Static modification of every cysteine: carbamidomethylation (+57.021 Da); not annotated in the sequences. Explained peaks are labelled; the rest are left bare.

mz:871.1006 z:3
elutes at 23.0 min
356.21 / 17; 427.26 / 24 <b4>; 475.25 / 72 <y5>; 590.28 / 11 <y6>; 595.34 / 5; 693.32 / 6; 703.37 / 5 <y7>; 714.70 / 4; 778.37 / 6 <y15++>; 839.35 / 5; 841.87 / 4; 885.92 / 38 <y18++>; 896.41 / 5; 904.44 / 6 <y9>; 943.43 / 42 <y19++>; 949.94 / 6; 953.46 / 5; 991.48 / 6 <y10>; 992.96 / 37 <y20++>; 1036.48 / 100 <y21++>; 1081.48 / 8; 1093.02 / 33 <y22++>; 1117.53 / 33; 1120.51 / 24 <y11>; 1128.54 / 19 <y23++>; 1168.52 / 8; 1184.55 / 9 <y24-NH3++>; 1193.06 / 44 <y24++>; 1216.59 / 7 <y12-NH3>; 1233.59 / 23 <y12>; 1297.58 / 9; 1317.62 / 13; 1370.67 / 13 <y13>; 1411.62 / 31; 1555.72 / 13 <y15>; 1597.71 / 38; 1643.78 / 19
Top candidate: IIEALSVDGASGQHIESSNIDPSSGK
How sure: 99%
Formula: C109H179N31O43; Calculated mass: 2610.2773 Da; Mass error: +1.0 ppm; Intensity explained: 71%; Bond coverage: 16 of 25; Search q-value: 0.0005; From protein: Ultraviolet-B receptor UVR8 (UVR8, Q9FN03); Position in protein: 373-398; Residues whose order the peaks leave open: G9-S11, G12-Q13, S18-N19, P22-K26

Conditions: This one is from Arabidopsis thaliana. The peptides come from proteins digested with trypsin. Data acquired on Q Exactive.